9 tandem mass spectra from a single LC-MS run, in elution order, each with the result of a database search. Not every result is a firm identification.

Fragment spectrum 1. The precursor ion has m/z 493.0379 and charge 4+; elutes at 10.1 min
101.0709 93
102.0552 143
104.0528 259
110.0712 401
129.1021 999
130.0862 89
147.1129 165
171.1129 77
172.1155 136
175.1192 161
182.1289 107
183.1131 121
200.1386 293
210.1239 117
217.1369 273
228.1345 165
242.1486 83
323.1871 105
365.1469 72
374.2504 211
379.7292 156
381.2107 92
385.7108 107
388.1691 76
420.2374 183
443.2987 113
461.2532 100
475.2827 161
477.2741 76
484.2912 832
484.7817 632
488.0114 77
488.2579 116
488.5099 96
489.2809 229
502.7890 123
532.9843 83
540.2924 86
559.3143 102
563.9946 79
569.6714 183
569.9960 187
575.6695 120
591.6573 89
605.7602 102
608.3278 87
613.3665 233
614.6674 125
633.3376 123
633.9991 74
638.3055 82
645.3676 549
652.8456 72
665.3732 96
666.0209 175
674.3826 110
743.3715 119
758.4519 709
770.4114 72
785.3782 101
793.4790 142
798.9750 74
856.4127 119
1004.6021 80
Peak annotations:
- 147.1129: y1+ +K
- 793.4790: y7+
- 502.7890: y9++ +PN
- 798.9750: y14++
- 532.9843: y14+++
- 575.6695: y15+++ +Q
- 613.3665: y16+++ +L
- 129.1021: y1-H2O+
- 130.0862: y1-NH3+
- 217.1369: a2+
- 101.0709: imm. Q
- 104.0528: imm. M
- 110.0712: imm. H
Leading candidate: MLQLHTIKPNPGAKHRK (very likely)
Precursor mass error: +1.1 ppm
Residues the ladder does not order: L4-K8, P9-N10, P11-R16

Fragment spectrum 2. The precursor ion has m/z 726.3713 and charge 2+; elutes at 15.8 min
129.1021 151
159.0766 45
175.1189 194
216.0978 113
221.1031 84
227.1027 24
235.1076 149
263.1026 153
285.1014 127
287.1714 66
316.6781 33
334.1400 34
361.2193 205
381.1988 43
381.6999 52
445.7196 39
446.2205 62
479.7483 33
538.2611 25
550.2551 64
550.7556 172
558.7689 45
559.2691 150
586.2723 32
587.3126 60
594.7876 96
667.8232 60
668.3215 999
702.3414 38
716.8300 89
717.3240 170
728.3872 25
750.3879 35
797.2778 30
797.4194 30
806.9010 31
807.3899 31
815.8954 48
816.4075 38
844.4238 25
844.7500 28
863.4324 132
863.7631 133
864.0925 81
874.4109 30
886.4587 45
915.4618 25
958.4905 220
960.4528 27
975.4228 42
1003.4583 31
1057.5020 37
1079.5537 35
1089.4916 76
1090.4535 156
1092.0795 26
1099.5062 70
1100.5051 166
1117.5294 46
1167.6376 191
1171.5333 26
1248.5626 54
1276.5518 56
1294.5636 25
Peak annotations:
- 587.3126: y7+
- 702.3414: y8+ +D
- 886.4587: y10+ +AI
- 1167.6376: y13+ +PAI
- 285.1014: b2+ +M(+15.99)H
- 750.3879: b7+
- 129.1021: y1-H2O+
- 797.4194: y9-H2O+
- 221.1031: b2-CH4SO+
Leading candidate: M(+15.99)HPAIAIDGPAASGK (very likely)
Precursor mass error: +2.9 ppm
Residues the ladder does not order: M1-H2, P3-I5, A6-I7, G9-K15

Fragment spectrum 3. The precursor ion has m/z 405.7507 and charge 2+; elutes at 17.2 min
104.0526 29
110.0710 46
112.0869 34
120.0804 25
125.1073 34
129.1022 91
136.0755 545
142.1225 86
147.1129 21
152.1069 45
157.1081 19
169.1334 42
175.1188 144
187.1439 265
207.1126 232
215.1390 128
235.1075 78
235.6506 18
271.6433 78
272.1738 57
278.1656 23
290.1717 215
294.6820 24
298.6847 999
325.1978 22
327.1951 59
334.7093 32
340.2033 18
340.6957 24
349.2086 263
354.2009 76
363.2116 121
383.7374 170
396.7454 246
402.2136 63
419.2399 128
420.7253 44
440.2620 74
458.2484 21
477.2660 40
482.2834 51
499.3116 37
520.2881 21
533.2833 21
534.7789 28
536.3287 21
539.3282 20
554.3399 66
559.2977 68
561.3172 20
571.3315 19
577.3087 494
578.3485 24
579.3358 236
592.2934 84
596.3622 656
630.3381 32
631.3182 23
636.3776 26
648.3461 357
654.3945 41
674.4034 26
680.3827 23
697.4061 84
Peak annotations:
- 175.1188: y1+ +R
- 272.1738: y2+ +P
- 440.2620: y4+ +AP
- 596.3622: y5+ +R
- 298.6847: y5++
- 215.1390: b2+ +TL
- 539.3282: b5+ +RAP
- 636.3776: b6+ +P
- 157.1081: y1-H2O+
- 579.3358: y5-NH3+
- 290.1717: y5-NH3++
- 187.1439: a2+
- 396.7454: precursor-H2O++
- 325.1978: internal RAP
- 112.0869: imm. R-NH3
Leading candidate: TLRAPPR (likely)
Apparently also in the isolation window: YAGTPFR, 2+, precursor 406.21. Ions: b2+ 235.1075, y3+ 419.2399, y4+ 520.2881, y5+ 577.3087, y6+ 648.3461

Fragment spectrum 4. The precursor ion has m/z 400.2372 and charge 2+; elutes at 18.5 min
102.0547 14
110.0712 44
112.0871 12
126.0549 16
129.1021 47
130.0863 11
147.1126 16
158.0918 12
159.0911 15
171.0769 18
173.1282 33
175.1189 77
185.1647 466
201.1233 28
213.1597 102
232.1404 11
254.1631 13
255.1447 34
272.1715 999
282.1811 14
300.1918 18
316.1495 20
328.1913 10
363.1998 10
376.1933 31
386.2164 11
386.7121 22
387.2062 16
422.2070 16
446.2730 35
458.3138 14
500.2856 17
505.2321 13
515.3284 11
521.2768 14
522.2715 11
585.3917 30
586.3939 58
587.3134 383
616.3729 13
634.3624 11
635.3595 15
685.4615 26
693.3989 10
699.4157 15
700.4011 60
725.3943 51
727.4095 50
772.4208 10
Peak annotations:
- 175.1189: y1+ +R
- 272.1715: y2+ +P
- 500.2856: y4+ +ID
- 587.3134: y5+ +S
- 700.4011: y6+ +I
- 213.1597: b2+ +VI
- 300.1918: b3+ +S
- 158.0918: y1-NH3+
- 254.1631: y2-H2O+
- 255.1447: y2-NH3+
- 282.1811: b3-H2O+
- 185.1647: a2+
- 173.1282: internal IS-CO
- 201.1233: internal IS
- 316.1495: internal SID
- 112.0871: imm. R-NH3
Leading candidate: VISIDPR (near certain)
Precursor mass error: -0.1 ppm
Residues the ladder does not order: I4-D5

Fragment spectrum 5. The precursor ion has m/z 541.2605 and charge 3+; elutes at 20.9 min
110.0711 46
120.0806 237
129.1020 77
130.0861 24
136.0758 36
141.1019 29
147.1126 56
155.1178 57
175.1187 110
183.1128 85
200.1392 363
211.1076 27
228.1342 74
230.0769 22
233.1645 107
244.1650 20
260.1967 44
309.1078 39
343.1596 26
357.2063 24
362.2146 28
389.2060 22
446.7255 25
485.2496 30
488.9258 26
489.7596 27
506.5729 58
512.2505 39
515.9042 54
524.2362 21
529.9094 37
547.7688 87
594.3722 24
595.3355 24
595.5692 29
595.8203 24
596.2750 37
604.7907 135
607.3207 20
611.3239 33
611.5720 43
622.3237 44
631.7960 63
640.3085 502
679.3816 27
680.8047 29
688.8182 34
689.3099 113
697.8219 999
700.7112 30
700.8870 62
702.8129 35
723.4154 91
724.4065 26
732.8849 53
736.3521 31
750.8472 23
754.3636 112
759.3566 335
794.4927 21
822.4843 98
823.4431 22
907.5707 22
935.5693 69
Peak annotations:
- 175.1187: y1+ +R
- 485.2496: y3+ +FY
- 736.3521: y5+ +NH
- 446.7255: y6++ +R
- 512.2505: y7++ +M
- 547.7688: y8++ +A
- 604.7907: y9++ +N
- 640.3085: y10++ +A
- 697.8219: y11++ +D
- 754.3636: y12++ +L
- 228.1342: b2+ +NL
- 343.1596: b3+ +D
- 596.2750: y9-NH3++
- 631.7960: y10-NH3++
- 688.8182: y11-H2O++
- 689.3099: y11-NH3++
- 211.1076: b2-NH3+
- 200.1392: a2+
- 110.0711: imm. H
- 120.0806: imm. F
- 136.0758: imm. Y
Leading candidate: NLDANAMRNHFYR (near certain)
Precursor mass error: +1.1 ppm
Residues the ladder does not order: N9-H10, F11-Y12
Apparently also in the isolation window: RLPVQEVLK, 2+, precursor 541.34. Ions: y1+ 147.1126, y2+ 260.1967, b5+ 594.3722, b6+ 723.4154, b7+ 822.4843, b8+ 935.5693

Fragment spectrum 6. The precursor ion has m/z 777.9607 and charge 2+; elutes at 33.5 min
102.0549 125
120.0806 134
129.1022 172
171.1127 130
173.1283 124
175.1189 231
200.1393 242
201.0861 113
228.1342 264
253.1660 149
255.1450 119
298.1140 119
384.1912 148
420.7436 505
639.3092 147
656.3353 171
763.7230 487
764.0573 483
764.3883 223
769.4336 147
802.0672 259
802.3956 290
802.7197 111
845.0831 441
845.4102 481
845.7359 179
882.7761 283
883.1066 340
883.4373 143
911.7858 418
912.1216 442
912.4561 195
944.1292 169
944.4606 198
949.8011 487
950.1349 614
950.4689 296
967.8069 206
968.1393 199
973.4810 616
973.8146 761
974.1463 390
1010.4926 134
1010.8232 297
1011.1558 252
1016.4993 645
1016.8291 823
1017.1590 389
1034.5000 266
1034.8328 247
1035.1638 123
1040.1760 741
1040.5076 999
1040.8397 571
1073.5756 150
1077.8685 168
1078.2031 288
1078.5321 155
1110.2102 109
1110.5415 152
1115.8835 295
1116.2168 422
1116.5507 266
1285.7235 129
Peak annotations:
- 175.1189: y1+ +R
- 1073.5756: y9+
- 1285.7235: y11+ +VI
- 255.1450: y2-NH3+
- 253.1660: b2-NH3+
- 769.4336: precursor-NH3++
- 102.0549: imm. E
- 120.0806: imm. F
Leading candidate: LRVIGENIQLFPR (very likely)
Precursor mass error: +1.7 ppm
Residues the ladder does not order: L1-R2, V3-I4, G5-P12

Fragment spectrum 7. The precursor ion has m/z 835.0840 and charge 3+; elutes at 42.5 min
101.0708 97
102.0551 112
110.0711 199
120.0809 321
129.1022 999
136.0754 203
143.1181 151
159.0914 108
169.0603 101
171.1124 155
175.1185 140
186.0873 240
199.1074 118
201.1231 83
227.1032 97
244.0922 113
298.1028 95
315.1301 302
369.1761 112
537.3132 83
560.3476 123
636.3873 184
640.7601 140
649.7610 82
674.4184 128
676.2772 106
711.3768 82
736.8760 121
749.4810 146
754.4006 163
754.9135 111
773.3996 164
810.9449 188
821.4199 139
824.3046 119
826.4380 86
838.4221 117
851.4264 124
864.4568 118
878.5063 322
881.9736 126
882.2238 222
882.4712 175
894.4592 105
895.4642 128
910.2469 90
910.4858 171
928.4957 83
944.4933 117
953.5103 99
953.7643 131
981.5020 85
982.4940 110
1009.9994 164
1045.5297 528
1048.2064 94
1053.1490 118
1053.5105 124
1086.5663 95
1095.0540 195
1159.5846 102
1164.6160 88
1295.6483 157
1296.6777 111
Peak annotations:
- 175.1185: y1+ +R
- 1164.6160: y9+
- 1295.6483: y10+ +M
- 773.3996: y12++ +HI
- 894.4592: y14++ +IE
- 1009.9994: y16++ +CQ
- 1045.5297: y17++ +A
- 1095.0540: y18++ +V
- 1159.5846: y19++ +E
- 186.0873: b2+ +AN
- 315.1301: b3+ +E
- 1086.5663: y18-NH3++
- 169.0603: b2-NH3+
- 298.1028: b3-NH3+
- 101.0708: imm. Q
- 102.0551: imm. E
- 110.0711: imm. H
- 120.0809: imm. F
Leading candidate: ANEVACQIEHIMTFEEIEKLR (very likely)
Precursor mass error: +2.2 ppm
Residues the ladder does not order: A1-N2, C6-Q7, I8-E9, H10-I11, T13-L20

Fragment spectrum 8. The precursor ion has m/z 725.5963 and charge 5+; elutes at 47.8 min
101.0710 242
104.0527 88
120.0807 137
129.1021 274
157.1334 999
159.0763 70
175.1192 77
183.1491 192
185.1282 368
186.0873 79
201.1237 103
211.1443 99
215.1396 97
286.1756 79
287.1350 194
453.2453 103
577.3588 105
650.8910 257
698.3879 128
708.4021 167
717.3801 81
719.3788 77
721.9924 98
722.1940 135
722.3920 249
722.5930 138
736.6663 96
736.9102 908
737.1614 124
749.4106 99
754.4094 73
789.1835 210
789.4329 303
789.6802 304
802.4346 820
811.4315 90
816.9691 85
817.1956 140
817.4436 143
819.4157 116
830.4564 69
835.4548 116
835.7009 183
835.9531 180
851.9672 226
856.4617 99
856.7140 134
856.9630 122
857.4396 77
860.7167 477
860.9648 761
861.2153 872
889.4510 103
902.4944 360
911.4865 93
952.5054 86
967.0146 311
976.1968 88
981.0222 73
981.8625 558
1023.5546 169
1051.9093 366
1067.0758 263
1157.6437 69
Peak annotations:
- 175.1192: y1+ +R
- 577.3588: y10++
- 650.8910: y11++ +F
- 708.4021: y12++ +D
- 736.9102: y13++ +G
- 802.4346: y14++ +M
- 851.9672: y15++ +V
- 902.4944: y16++ +T
- 967.0146: y17++ +E
- 1023.5546: y18++ +L
- 1067.0758: y19++ +S
- 754.4094: y20+++ +K
- 981.8625: y26+++
- 1051.9093: y28+++ +PL
- 185.1282: b2+ +AL
- 286.1756: b3+ +T
- 453.2453: b5-H2O+
- 952.5054: b18-H2O++
- 157.1334: a2+
- 721.9924: precursor-H2O^5
- 722.1940: precursor-NH3^5
- 159.0763: internal TG
- 183.1491: internal PL-CO
- 186.0873: internal GQ
- 201.1237: internal SL
- 211.1443: internal PL
- 215.1396: internal LT
- 287.1350: internal TGQ
- 101.0710: imm. Q
- 104.0527: imm. M
- 120.0807: imm. F
- 722.3920: precursor-NH3^5 13C
- 722.5930: precursor-NH3^5 13C2
Leading candidate: ALTGQPLPDKDLNKSLETVMGDFAIVSREPIIR (near certain)
Precursor mass error: +1.6 ppm
Residues the ladder does not order: A1-L2, G4-Q5, P6-L7, P8-N13, A24-I32

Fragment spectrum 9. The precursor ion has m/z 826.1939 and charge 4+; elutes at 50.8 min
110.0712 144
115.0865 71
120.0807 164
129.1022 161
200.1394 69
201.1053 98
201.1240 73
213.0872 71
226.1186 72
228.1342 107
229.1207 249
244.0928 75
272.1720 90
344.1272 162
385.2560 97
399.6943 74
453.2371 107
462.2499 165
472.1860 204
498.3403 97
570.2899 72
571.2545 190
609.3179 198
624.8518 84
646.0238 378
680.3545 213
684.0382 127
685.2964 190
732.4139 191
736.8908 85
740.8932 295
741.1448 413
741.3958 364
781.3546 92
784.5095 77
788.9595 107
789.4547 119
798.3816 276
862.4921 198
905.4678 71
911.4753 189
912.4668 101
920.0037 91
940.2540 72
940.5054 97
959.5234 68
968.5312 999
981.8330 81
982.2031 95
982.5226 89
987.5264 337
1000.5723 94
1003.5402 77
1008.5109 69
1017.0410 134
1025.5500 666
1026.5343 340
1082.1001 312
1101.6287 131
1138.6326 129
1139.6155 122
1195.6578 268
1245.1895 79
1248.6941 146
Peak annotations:
- 272.1720: y2+ +PR
- 385.2560: y3+ +L
- 498.3403: y4+ +I
- 784.5095: y7+ +TGK
- 1000.5723: y9+ +SE
- 1101.6287: y10+ +T
- 1248.6941: y11+ +F
- 624.8518: y11++
- 732.4139: y13++ +SK
- 788.9595: y14++ +L
- 862.4921: y15++ +F
- 920.0037: y16++ +D
- 968.5312: y17++ +P
- 646.0238: y17+++
- 1025.5500: y18++ +N
- 684.0382: y18+++
- 1082.1001: y19++ +L
- 1138.6326: y20++ +L
- 1195.6578: y21++ +N
- 1245.1895: y22++ +V
- 987.5264: y26+++
- 740.8932: y26++++
- 229.1207: b2+ +LD
- 570.2899: b5+ +IPM
- 959.5234: y17-H2O++
- 1017.0410: y18-NH3++
- 201.1240: a2+
- 200.1394: internal QV-CO
- 213.0872: internal PD
- 228.1342: internal QV
- 244.0928: internal DQ
- 344.1272: internal PMD
- 472.1860: internal PMDQ
- 571.2545: internal PMDQV
- 685.2964: internal PMDQVN
- 120.0807: imm. F
- 741.1448: y26++++ 13C
- 741.3958: y26++++ 13C2
- 789.4547: y14++ 13C
Leading candidate: LDIPMDQVNLLNPDFLSKFTSETGKILPR (near certain)
Precursor mass error: +1.1 ppm
Residues the ladder does not order: L1-D2, P4-M5, D6-Q7, S17-K18, S21-E22, T23-K25, P28-R29

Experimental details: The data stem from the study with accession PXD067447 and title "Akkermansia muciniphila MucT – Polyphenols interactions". Species: Akkermansia muciniphila ATCC BAA-835. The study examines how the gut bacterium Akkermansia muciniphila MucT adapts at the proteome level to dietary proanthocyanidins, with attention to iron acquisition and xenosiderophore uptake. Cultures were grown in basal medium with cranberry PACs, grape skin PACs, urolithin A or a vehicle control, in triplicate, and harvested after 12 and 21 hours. The proteins underwent trypsin digestion. These are HCD spectra acquired on Orbitrap Exploris 480.